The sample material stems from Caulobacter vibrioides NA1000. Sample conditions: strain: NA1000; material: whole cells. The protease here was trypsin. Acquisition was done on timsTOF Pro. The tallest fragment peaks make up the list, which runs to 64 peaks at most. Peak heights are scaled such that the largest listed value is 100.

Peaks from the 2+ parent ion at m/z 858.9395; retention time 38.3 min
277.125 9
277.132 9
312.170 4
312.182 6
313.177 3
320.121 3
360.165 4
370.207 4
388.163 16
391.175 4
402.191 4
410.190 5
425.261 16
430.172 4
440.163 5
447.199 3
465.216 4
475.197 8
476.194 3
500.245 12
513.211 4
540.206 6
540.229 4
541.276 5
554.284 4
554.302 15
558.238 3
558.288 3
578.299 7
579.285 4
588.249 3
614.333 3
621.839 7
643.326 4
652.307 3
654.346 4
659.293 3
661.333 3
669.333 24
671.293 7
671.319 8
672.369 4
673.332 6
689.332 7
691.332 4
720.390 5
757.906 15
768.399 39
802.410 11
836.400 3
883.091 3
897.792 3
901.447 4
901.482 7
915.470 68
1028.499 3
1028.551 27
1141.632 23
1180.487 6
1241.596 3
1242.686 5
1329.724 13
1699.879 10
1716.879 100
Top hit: MAGQSTLLFVDEIHR
Certainty: 99%
Modifications: none
Formula: C75H121N21O23S
Precursor error: -1.2 ppm
Share of listed intensity explained: 69%
Backbone bonds with an ion: 11 of 14
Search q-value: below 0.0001
Protein match: Replication-associated recombination protein A (CCNA_01342, A0A0H3C719)
Taxon: Caulobacter vibrioides
Fragment assignments:
m/z 312.18: y2
m/z 425.26: y3
m/z 554.30: y4
m/z 669.33: y5
m/z 768.40: y6
m/z 915.47: y7
m/z 1028.55: y8
m/z 1141.63: y9
m/z 1242.69: y10
m/z 621.84: y10++
m/z 1329.72: y11
m/z 757.91: y13++
m/z 388.16: b4
m/z 475.20: b5
m/z 689.33: b7
m/z 802.41: b8
m/z 652.31: y5-NH3
m/z 720.39: y12-H2O++
m/z 558.24: b6-H2O
m/z 671.32: b7-H2O
m/z 447.20: a5
m/z 661.33: a7
m/z 1716.88: parent